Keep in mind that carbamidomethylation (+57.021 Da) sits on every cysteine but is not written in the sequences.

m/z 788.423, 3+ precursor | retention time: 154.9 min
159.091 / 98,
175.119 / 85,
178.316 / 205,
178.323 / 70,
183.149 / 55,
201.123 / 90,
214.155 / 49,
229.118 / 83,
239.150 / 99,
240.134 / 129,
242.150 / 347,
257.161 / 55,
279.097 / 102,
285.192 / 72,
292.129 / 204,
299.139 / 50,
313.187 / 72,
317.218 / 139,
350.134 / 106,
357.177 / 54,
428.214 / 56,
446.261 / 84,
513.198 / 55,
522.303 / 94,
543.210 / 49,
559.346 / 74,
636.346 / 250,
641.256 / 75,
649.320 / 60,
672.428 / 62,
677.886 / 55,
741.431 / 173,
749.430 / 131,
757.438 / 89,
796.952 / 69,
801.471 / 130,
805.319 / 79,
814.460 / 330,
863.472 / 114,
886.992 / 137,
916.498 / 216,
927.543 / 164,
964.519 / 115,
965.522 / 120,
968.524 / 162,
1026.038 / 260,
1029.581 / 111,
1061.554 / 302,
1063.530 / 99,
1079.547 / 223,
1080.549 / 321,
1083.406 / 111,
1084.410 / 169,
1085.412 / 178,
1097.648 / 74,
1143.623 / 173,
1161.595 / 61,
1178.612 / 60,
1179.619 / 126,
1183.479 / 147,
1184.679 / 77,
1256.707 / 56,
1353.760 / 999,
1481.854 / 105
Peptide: AGIADYYQKPINLDELLEGLK
Match probability: 99%
Chemical formula: C108H171N25O34
Theoretical neutral mass: 2362.2420 Da
Bond coverage: 15 of 20
Precursor neutral mass: 2362.247 Da
Explained peaks: 1353.760 y(12), 242.150 b(3), 1061.554 y(18)^2, 1026.038 y(17)^2, 916.498 y(8), 292.129 int. YQ, 1143.623 y(10), 741.431 y(13)^2, 968.524 y(16)^2, 317.218 y(3), 886.992 y(15)^2, 801.471 y(7), 1029.581 y(9), 350.134 int. ADY, 1481.854 y(13), 279.097 int. DY, 201.123 int. LD-CO, 446.261 y(4), 229.118 int. LD, 559.346 y(5), 285.192 a(4), 313.187 b(4), 796.952 y(14)-NH3^2, 672.428 y(6), 1256.707 y(11), 428.214 b(5), 257.161 int. QK, 513.198 int. ADYY, 357.177 int. GIAD, 214.155 a(3)
Likely co-fragmented peptide: MKDDEWYDVVDTNLNSLFR, charge 3, m/z 787.37; its peaks: 175.119 y(1), 522.303 y(4), 636.346 y(5), 749.430 y(6), 805.319 b(6), 863.472 y(7), 964.519 y(8), 1079.547 y(9), 1083.406 b(8), 1178.612 y(10)

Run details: Sample details: organism: Homo sapiens; method: Orbitrap Fusion Lumos, trypsin digest, EThcD. Digestion of the proteins employed trypsin. Acquired with HCD fragmentation.